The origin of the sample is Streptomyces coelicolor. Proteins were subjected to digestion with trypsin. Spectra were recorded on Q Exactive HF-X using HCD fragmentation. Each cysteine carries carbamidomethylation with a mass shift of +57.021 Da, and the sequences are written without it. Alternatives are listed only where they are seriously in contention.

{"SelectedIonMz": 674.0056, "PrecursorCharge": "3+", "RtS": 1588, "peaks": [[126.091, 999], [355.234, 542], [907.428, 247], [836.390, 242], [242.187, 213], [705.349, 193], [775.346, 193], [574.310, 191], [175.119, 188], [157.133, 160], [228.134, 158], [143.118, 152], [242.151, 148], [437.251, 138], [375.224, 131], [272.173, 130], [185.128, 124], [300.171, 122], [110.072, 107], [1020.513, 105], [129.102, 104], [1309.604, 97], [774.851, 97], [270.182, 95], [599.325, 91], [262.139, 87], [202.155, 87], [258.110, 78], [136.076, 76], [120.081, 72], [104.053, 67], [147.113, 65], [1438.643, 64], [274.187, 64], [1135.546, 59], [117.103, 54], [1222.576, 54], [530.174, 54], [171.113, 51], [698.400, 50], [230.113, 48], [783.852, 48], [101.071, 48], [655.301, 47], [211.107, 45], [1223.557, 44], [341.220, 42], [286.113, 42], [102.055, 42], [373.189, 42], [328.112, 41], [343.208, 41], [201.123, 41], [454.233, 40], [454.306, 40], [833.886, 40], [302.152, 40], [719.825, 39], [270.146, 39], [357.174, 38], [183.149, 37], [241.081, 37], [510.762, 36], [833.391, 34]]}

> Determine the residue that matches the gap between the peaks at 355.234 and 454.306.
With a residue mass of 99.068, valine (V) matches the gap of 99.072.

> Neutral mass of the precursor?
A neutral mass of 2018.995 Da follows from (m/z − 1.00728) × 3.

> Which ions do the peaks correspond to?
y(1) +R 175.12; y(2) +V 274.19; y(3) +Y 437.25; y(4) +H 574.31; y(5) +M 705.35; y(6) +M 836.39; y(7) +A 907.43; y(8) +L 1020.51; y(8)++ 510.76; y(9) +D 1135.55; y(10) +S 1222.58; y(11) +S 1309.60; y(11)++ 655.30; y(12) +E 1438.64; y(12)++ 719.83; y(13)++ +Q 783.85; y(14)++ +V 833.39; b(2) +LA 185.13; b(3) +K(ac) 355.23; b(4) +V 454.31; y(13)-H2O++ 774.85; y(13)-NH3++ 775.35; a(2) 157.13; int. VQ 228.13; int. QE-CO 230.11; int. AK(ac) 242.15; int. K(ac)V-CO 242.19; int. QE 258.11; int. K(ac)V 270.18; int. AK(ac)V 341.22; int. VQE 357.17; imm Q 101.07; imm E 102.06; imm M 104.05; imm H 110.07; imm K(ac)-NH3 126.09; imm Y 136.08; imm K(ac) 143.12; y(14)++ 13C 833.89

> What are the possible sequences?
1) LAK(ac)VQESSDLAMMHYVR: 99%

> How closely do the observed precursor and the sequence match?
With a calculated m/z of 674.0045, the error comes to +1.6 ppm.

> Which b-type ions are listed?
b2, b3 and b4.